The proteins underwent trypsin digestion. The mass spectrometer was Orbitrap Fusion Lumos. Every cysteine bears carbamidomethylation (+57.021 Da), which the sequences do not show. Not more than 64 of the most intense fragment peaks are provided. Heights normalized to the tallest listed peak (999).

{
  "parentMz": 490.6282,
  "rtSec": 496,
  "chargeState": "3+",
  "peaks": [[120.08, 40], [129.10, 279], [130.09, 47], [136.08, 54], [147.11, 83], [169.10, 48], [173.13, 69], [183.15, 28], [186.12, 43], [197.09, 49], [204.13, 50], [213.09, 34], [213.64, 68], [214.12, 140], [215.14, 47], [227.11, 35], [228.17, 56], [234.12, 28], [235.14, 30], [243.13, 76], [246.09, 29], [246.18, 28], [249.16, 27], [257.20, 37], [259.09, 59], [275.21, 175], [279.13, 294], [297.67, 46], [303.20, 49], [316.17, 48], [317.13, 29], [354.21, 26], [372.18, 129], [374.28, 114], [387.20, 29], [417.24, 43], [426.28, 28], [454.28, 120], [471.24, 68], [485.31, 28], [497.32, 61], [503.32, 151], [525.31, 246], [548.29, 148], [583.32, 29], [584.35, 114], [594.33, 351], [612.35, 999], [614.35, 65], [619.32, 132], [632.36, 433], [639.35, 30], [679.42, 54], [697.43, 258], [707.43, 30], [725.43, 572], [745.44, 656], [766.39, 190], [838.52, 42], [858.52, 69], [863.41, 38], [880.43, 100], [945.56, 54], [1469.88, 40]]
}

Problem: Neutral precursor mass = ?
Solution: 1468.863 Da, i.e. (m/z − 1.00728) × 3.

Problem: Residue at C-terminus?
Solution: K (lysine).

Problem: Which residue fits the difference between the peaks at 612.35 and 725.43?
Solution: The residue mass of leucine or isoleucine (L/I) is 113.08, which matches the gap of 113.08.

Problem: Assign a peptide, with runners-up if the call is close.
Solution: SRPIASILEEVKK [secure, 99%]

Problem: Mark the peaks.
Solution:
- 612.35: b6
- 745.44: y6
- 725.43: b7
- 632.36: y5
- 594.33: b6-H2O
- 129.10: y1-H2O
- 697.43: a7
- 525.31: b5
- 275.21: y2
- 503.32: y4
- 372.18: int(LEE)
- 454.28: b4
- 584.35: a6
- 374.28: y3
- 147.11: y1
- 243.13: int(LE)
- 858.52: y7
- 471.24: int(LEEV)
- 614.35: y5-H2O
- 497.32: a5
- 259.09: int(EE)
- 228.17: int(VK)
- 945.56: y8
- 130.09: y1-NH3
- 215.14: int(LE-CO)
- 297.67: b6-H2O²⁺
- 838.52: b8
- 257.20: y2-H2O
- 227.11: b2-NH3
- 485.31: y4-H2O
- 426.28: a4
- 354.21: b7-H2O²⁺